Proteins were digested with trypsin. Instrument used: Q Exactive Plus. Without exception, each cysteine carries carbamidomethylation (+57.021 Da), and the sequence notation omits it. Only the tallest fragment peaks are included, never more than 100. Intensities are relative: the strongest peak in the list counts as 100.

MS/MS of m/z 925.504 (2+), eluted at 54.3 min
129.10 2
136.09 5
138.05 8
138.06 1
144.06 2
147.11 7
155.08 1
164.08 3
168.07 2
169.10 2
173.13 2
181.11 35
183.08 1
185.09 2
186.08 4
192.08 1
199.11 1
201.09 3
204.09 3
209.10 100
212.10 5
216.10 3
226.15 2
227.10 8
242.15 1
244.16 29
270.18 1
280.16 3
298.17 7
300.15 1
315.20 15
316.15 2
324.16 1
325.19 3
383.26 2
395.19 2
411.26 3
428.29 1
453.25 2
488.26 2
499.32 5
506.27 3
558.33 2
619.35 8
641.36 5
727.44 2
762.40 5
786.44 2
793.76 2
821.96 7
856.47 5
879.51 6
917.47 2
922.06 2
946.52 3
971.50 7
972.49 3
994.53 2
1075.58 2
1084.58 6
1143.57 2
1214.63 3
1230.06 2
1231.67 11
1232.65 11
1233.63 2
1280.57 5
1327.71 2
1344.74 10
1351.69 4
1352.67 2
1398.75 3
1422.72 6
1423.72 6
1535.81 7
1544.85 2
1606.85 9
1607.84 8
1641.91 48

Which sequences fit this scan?
HAPSIIFIDELDAIAPK 0.99

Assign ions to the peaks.
b2+ 209.10
y15+ 1641.91
a2+ 181.11
y2+ 244.16
y3+ 315.20
y11+ 1231.67
y12+ 1344.74
b15+ 1606.85
b6+ 619.35
b14+ 1535.81
y9+ 971.50
y3-NH3+ 298.17
y1+ 147.11
y10+ 1084.58
b13+ M+1 1423.72
b8+ 879.51
b13+ 1422.72
y5+ 499.32
y8+ 856.47
b12+ 1351.69
b5+ 506.27
y11-NH3+ 1214.63
y4-NH3+ 411.26
y1-H2O+ 129.10
y12-NH3+ 1327.71
y2-H2O+ 226.15
y14+ 1544.85
int(PSIIF) 558.33
b9+ 994.53
b5-H2O+ 488.26
int(PS) 185.09
y7+ 727.44
int(AP) 169.10
int(LDA) 300.15
y4+ 428.29

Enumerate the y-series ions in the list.
y1, y2, y3, y4, y5, y7, y8, y9, y10, y11, y12, y14 and y15.

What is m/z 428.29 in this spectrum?
The m/z 428.29 peak is y4+, meaning the last 4 residues (IAPK), charge 1+.